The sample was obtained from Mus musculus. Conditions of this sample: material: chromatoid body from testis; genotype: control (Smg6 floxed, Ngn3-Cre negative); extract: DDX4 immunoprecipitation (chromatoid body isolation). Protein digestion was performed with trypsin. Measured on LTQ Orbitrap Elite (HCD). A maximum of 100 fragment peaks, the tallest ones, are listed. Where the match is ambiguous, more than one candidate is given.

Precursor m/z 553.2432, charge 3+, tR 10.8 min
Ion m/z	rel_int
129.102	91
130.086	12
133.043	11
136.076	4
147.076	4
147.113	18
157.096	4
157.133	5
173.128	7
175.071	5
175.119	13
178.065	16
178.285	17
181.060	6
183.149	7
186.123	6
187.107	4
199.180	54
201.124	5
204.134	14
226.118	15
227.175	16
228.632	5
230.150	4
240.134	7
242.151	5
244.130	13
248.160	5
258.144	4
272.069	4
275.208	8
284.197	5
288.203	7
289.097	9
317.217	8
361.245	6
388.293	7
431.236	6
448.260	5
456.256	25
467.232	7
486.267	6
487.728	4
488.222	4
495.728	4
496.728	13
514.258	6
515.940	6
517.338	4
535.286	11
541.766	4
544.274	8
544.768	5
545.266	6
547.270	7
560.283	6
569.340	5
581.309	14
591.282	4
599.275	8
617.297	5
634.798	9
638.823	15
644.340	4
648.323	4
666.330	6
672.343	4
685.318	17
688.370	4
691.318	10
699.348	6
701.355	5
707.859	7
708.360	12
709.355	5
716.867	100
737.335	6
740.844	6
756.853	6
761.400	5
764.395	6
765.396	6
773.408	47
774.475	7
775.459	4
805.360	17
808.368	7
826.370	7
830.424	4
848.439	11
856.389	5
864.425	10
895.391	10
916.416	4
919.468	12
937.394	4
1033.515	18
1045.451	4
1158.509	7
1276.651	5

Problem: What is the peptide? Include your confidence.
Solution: C[+57.0215]QTADKQC[+57.0215]MSMLGK - 0.99

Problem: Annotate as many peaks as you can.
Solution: 147.113 -> y1; 204.134 -> y2; 317.217 -> y3; 448.260 -> y4; 535.286 -> y5; 666.330 -> y6; 826.370 -> y7; 541.766 -> y9^2+; 599.275 -> y10^2+; 634.798 -> y11^2+; 685.318 -> y12^2+; 289.097 -> b2; 129.102 -> y1-18; 130.086 -> y1-17; 186.123 -> y2-18; 187.107 -> y2-17; 431.236 -> y4-17; 648.323 -> y6-18; 937.394 -> y8-17; 740.844 -> y13-17^2+; 272.069 -> b2-17; 133.043 -> a1